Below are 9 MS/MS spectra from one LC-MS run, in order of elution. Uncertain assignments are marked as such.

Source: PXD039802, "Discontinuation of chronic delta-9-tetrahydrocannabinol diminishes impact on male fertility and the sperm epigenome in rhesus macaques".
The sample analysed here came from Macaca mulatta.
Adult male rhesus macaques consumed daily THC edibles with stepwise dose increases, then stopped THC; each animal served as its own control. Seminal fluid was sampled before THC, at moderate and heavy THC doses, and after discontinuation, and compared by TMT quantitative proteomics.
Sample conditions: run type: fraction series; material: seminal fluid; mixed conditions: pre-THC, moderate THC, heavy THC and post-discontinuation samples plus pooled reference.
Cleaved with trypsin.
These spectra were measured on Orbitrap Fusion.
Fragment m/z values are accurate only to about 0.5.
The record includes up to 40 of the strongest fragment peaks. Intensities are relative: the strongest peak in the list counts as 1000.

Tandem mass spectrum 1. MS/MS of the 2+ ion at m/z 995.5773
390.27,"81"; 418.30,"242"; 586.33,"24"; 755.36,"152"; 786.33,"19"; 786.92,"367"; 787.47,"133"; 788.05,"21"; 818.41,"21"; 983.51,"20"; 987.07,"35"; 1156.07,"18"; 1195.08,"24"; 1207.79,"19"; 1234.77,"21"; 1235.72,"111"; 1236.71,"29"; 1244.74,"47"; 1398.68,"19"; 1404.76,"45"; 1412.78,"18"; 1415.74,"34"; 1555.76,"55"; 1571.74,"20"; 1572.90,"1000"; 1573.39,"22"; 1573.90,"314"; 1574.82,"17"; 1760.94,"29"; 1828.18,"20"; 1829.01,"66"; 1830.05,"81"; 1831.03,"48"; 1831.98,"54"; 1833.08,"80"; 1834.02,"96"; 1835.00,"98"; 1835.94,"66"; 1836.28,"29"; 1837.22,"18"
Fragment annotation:
y6	755.36
y8	1244.74
y9	1404.76
y11	1572.90
y11++	786.92
b1	418.30
b3	586.33
b6	1235.72
y11-NH3	1555.76
b9-NH3	1571.74
a1	390.27
b6 M+1	1236.71
Top candidate: (+304.21)-IPAC(+57.02)GK(+304.21)PQQLNR (85%)
Chemical formula: C74[13C]14H150N22[15N]4O23S | Calculated mass: 1989.1439 Da | Species: Macaca mulatta

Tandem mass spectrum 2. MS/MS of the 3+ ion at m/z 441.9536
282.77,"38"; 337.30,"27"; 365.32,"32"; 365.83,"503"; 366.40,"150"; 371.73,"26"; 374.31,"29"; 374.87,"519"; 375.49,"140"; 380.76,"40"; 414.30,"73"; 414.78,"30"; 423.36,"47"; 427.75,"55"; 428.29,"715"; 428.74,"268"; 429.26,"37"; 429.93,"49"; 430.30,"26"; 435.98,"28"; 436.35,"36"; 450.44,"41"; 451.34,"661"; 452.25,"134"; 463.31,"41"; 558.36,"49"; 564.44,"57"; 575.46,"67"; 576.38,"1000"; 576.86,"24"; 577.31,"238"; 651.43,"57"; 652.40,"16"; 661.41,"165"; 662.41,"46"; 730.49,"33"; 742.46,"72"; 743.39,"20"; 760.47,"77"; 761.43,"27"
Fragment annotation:
y1	451.34
y2	564.44
y3	651.43
y4++	374.87
b2	463.31
b3	576.38
b4++	337.30
b5	760.47
b5++	380.76
y4-H2O++	365.83
b3-H2O	558.36
b5-H2O	742.46
b6-H2O++	428.29
y1 M+1	452.25
y3 M+1	652.40
b5-H2O M+1	743.39
b5 M+1	761.43
Top candidate: (+304.21)-ASIPSIK(+304.21) (85%)
Chemical formula: C48[13C]14H108N10[15N]4O16 | Calculated mass: 1322.8419 Da

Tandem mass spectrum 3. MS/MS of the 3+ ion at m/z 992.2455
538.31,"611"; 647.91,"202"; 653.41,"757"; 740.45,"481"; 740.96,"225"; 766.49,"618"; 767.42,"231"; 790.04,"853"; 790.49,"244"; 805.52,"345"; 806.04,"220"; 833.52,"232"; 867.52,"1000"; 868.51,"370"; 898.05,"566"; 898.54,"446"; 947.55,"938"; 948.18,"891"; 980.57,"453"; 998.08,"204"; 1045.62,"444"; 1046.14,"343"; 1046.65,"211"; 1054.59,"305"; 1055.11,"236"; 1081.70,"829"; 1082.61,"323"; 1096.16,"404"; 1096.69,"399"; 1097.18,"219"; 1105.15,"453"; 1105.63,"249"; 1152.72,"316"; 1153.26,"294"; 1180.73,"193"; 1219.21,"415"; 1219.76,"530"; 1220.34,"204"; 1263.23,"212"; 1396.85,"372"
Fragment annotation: -
Top candidate: not identified

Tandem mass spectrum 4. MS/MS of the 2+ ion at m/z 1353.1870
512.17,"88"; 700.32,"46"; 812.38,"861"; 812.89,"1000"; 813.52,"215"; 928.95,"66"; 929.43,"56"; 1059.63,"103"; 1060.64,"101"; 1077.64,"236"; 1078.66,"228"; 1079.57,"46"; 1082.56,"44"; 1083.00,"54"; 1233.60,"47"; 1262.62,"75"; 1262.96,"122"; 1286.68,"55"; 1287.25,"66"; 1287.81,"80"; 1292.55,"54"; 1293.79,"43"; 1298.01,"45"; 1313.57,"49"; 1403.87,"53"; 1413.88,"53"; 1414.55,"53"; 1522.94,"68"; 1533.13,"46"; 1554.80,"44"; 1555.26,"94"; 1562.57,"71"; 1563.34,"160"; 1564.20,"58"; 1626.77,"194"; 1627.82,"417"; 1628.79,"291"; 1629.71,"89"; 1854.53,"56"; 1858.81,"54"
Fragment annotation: -
Top candidate: no peptide assigned

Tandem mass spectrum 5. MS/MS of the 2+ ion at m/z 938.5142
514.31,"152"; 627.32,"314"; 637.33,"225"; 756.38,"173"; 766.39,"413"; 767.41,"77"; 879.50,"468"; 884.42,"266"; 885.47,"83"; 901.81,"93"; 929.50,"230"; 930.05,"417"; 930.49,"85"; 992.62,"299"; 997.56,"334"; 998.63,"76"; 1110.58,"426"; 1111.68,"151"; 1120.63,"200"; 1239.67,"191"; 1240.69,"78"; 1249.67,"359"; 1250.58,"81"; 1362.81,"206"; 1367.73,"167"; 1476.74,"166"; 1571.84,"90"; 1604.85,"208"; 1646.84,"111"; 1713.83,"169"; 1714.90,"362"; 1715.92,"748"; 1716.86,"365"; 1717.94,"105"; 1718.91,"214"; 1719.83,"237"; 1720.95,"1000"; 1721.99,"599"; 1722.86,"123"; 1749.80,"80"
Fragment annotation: -
Top candidate: no peptide assigned

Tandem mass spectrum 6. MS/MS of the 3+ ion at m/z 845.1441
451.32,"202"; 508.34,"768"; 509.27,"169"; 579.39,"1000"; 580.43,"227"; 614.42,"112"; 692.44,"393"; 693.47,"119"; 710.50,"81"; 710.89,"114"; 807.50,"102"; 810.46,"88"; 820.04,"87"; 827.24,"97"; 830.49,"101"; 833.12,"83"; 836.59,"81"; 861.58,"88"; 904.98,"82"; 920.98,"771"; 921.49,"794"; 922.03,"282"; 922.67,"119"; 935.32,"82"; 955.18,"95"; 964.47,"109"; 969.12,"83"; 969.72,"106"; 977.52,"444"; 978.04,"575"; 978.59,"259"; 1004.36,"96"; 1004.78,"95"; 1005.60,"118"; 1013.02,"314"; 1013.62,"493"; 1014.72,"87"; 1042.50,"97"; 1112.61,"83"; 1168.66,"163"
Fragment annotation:
y1	451.32
y2	508.34
y3	579.39
y4	692.44
b7	1005.60
b8	1168.66
b12++	807.50
b14++	920.98
b15++	977.52
b16++	1013.02
y2 M+1	509.27
y3 M+1	580.43
y4 M+1	693.47
Top candidate: (+304.21)-VVSQSSIYSQTENLIAGK(+304.21) via the M+1 peak (90%)
Chemical formula: C99[13C]14H188N24[15N]4O36 | Calculated mass: 2531.4092 Da

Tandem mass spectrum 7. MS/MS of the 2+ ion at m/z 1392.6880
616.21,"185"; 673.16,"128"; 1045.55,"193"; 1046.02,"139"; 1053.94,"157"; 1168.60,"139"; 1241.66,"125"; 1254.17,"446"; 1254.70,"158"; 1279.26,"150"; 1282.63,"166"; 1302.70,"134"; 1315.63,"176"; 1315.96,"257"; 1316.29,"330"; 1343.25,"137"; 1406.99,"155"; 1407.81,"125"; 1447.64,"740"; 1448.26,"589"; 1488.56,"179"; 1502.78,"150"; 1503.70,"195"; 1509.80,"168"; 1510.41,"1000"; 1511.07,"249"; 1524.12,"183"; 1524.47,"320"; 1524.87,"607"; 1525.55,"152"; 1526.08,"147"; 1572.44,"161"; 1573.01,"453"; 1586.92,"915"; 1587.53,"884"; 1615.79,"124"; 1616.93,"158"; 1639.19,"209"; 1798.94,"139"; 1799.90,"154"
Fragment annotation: -
Top candidate: none found

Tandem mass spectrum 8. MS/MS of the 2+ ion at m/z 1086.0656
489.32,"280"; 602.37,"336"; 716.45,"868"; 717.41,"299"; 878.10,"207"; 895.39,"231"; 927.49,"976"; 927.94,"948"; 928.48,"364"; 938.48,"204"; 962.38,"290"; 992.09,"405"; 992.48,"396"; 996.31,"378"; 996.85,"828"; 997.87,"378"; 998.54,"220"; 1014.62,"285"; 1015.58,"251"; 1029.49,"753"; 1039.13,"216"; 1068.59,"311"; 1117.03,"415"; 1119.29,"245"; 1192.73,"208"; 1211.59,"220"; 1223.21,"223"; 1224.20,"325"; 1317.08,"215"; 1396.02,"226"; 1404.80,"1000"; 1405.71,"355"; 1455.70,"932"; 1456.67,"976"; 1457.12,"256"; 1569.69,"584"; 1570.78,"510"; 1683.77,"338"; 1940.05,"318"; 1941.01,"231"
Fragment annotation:
y8	938.48
y11	1211.59
y13	1455.70
y14	1569.69
b2	489.32
b3	602.37
b4	716.45
b15	1940.05
b4 M+1	717.41
y13 M+1	1456.67
y14 M+1	1570.78
b15 M+1	1941.01
Top candidate: (+304.21)-ALLNPFTATFELSDDGR (90%)
Chemical formula: C91[13C]7H152N22[15N]2O31 | Calculated mass: 2170.1231 Da

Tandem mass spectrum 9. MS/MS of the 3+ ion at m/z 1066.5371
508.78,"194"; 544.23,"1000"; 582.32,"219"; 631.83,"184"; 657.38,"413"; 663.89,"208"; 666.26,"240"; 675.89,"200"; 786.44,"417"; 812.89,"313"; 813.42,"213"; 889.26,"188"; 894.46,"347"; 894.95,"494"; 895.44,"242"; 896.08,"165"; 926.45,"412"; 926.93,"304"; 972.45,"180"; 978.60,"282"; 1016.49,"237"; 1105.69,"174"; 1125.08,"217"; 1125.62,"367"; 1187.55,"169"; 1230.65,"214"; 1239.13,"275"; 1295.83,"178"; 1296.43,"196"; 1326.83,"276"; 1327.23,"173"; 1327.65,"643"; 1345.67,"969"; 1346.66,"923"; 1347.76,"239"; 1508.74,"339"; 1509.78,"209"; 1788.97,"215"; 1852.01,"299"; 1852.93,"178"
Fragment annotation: -
Top candidate: unidentified